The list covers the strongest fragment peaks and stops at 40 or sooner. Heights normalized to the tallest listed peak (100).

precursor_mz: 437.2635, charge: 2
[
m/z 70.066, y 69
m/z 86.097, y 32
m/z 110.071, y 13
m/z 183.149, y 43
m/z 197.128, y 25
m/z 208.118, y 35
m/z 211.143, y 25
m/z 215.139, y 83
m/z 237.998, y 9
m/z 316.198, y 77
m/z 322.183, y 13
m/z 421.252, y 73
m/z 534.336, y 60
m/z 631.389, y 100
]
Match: ELPLVFR
Match confidence: very strong, 99%
Modifications: none; Formula: C42H68N10O10; Calculated monoisotopic mass: 872.5120 Da; Intensity explained: 88%; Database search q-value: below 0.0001; Protein match: Enoyl-CoA hydratase (RAM_25440, A0A9R0NZK1); Order not shown by the fragments: E1-L2, F6-R7
Fragment ions: {"y(2) +FR": 322.183, "y(3) +V": 421.252, "y(4) +L": 534.336, "y(5) +P": 631.389, "y(5)++": 316.198, "a(2)": 215.139, "internal LP-CO": 183.149, "internal LP": 211.143, "imm(P)": 70.066, "imm(L/I)": 86.097}

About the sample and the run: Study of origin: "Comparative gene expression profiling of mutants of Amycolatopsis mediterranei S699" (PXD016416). Organism: Amycolatopsis mediterranei S699. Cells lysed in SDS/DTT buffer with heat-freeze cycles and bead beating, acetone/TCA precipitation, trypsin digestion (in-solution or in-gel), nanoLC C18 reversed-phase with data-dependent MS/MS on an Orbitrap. Experimental condition: material: cells. The digestion used trypsin. Instrument used: Q Exactive.